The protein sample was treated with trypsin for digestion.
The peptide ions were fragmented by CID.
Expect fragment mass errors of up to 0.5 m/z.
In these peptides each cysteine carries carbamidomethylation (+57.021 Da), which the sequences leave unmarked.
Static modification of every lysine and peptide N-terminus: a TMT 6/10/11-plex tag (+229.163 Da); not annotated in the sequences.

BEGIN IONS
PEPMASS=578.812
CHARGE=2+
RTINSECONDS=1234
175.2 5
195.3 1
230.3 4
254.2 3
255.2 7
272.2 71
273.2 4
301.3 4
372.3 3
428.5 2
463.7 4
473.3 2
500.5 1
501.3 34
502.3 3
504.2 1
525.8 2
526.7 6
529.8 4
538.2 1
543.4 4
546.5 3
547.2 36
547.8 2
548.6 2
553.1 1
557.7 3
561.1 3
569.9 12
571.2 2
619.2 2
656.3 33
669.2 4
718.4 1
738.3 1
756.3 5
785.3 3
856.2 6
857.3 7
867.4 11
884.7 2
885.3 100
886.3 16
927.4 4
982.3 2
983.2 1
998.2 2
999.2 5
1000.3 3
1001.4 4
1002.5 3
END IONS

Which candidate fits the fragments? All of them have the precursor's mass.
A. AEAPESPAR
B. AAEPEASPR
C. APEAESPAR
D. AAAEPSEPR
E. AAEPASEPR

Option E.

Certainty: high, 99%
What each peak is: 175.2 -> y1, 254.2 -> y2-H2O, 255.2 -> y2-NH3, 272.2 -> y2, 301.3 -> b1, 372.3 -> b2, 473.3 -> a3, 501.3 -> b3, 502.3 -> b3 isotope, 569.9 -> precursor-H2O++, 656.3 -> y6, 669.2 -> b5, 756.3 -> b6, 785.3 -> y7, 867.4 -> b7-H2O, 885.3 -> b7, 886.3 -> b7 isotope